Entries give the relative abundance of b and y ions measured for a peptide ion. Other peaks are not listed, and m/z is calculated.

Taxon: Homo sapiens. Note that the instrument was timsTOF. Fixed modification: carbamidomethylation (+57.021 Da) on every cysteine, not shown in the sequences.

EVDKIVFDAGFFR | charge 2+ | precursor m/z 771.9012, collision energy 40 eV
[322.187,849] y2
[472.240,774] b4
[526.277,107] y4
[585.324,462] b5
[597.314,698] y5
[684.393,408] b6
[712.341,859] y6
[859.410,999] y7
[946.488,580] b8
[958.478,956] y8
[1017.525,365] b9
[1071.562,107] y9

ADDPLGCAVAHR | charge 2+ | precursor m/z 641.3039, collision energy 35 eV
[302.098,437] b3
[312.178,458] y2
[383.215,381] y3
[399.151,312] b4
[482.283,354] y4
[512.235,513] b5
[553.320,326] y5
[569.257,62] b6
[713.351,999] y6
[729.287,416] b7
[770.373,902] y7
[883.457,423] y8
[980.509,402] y9
[1095.536,416] y10

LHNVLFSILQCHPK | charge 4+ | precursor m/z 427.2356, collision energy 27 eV
[251.150,118] b2
[365.193,999] b3
[381.224,565] y3
[448.245,710] y7²⁺
[464.262,815] b4
[541.255,999] y4
[577.346,368] b5
[669.314,959] y5
[724.414,631] b6
[782.398,920] y6

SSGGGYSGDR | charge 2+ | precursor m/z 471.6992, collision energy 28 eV
[346.136,108] b5
[347.167,115] y3
[434.199,646] y4
[596.231,67] b7
[597.263,222] y5
[654.284,275] y6
[711.306,574] y7
[768.279,148] b9
[768.327,999] y8
[855.359,185] y9

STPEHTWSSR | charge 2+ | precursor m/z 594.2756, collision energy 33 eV
[349.183,358] y3
[535.262,346] y4
[552.241,431] b5
[636.310,823] y5
[773.369,494] y6
[902.411,272] y7
[999.464,999] y8

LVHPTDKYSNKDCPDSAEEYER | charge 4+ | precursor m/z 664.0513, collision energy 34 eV
[304.162,590] y2
[350.219,460] b3
[447.271,311] b4
[467.225,707] y3
[521.272,707] b9²⁺
[548.233,726] y9²⁺
[596.267,331] y4
[628.248,642] y10²⁺
[663.346,370] b6
[699.854,649] b12²⁺
[725.310,818] y5
[791.441,376] b7
[796.347,688] y6
[850.347,58] y14²⁺
[883.379,999] y7
[885.909,726] b15²⁺
[931.879,519] y15²⁺
[964.944,435] b17²⁺
[998.406,370] y8
[1095.459,597] y9
[1103.963,928] y18²⁺